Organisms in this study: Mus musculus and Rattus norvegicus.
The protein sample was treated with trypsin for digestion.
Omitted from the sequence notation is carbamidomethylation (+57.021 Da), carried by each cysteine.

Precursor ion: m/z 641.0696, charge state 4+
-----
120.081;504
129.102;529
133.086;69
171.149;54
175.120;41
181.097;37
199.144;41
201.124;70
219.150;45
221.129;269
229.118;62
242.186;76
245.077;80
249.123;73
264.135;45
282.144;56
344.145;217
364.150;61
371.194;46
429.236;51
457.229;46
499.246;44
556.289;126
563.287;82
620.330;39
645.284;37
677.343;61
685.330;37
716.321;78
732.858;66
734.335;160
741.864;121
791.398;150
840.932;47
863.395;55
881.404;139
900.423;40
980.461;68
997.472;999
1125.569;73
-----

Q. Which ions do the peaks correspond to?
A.
175.120 y1 +R
556.289 y4 +YAF
685.330 y5 +E
900.423 y7 +NT
997.472 y8 +P
499.246 y8++
1125.569 y9 +K
563.287 y9++
677.343 y11++ +DL
741.864 y12++ +E
791.398 y13++ +V
840.932 y14++ +V
249.123 b2 +TF
364.150 b3 +D
734.335 b7
881.404 b8 +F
732.858 y12-H2O++
645.284 b6-H2O
716.321 b7-H2O
863.395 b8-H2O
221.129 a2
171.149 int VV-CO
199.144 int VV
201.124 int VE-CO
229.118 int VE
242.186 int LK
245.077 int ED
344.145 int VED
371.194 int PTTA
457.229 int VEDL
120.081 immonium F

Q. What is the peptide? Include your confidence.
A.
- TFDPTTAFVVEDLKPNTEYAFR	99%

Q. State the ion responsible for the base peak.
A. m/z 997.472 represents y8, namely the last 8 residues (PNTEYAFR), charge 1+.

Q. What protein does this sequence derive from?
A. Receptor-type tyrosine-protein phosphatase S (Ptprs, B0V2N1, Mus musculus), residues 559 to 580; it is shared, with other genes numbering 4.